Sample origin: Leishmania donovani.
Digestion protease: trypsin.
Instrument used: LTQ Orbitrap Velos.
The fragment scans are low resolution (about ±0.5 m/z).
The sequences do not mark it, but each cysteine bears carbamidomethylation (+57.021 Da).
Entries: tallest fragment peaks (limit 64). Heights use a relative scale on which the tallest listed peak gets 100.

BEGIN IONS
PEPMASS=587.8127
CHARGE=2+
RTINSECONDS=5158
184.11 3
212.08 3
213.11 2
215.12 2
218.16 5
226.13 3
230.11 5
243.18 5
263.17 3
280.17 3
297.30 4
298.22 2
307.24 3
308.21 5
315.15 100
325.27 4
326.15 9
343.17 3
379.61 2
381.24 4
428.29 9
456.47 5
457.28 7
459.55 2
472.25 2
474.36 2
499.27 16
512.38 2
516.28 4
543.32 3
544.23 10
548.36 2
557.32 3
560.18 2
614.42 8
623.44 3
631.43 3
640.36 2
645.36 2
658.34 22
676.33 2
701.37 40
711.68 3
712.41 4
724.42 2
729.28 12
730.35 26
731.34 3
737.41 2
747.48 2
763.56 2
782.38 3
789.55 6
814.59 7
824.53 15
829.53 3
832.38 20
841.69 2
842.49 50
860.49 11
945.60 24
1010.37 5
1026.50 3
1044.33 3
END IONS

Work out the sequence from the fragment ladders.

The precursor ion (m/z 587.8127, charge 2+) has a neutral mass of 1173.611 Da.

y-ion ladder, read starting at the C-terminus, from H2O plus a proton (19.018):
y2 218.16: +199.14 = possibly A + K/Q (order not shown)
y4 428.29: +210.13 = possibly L/I + P (order not shown)
y5 499.27: +70.98 = A
y6 614.42: +115.15 = D
y7 701.37: +86.95 = S
y8 832.38: +131.01 = M
y9 945.60: +113.22 = L/I
How far from the last y ion to MH+? 229.02 = possibly D + N, or K/Q + T (order not shown)

b ions in order from the N-terminus, measured from a proton (1.007):
b2 230.11: +229.10 = possibly D + N, or K/Q + T (order not shown)
b3 343.17: +113.06 = L/I
b4 474.36: +131.19 = M
b6 676.33: +201.97 = possibly A + M, or D + S, or T + T (order not shown)
b7 747.48: +71.15 = A
b8 860.49: +113.01 = L/I
Delta mass, final b ion to full peptide (MH+ minus water): 296.12 = an unassigned stretch

b 860.49 plus y 218.16 differs from the neutral mass plus two protons by 96.98 = P

Result: [229.10]LMSDALP[199.14], incomplete where a mass is shown. L = Leu or Ile.

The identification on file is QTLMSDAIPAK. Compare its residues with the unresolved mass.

The gap of 229.10 is QT, calculated 229.106.
The gap of 199.14 is AK, calculated 199.132.
The peptide's calculated mass is 1173.606 Da.

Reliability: 99%
Fragment annotation:
212.08  b2-18
218.16  y2
230.11  b2
315.15  y3 or a3
325.27  b3-18
326.15  b3-17
343.17  b3
428.29  y4
457.28  b4-17
474.36  b4
499.27  y5
543.32  b5-18
544.23  b5-17
614.42  y6
658.34  b6-18
676.33  b6
701.37  y7
729.28  b7-18
730.35  b7-17
731.34  b7-17 13C
747.48  b7
832.38  y8
842.49  b8-18
860.49  b8
945.60  y9
1010.37  b10-18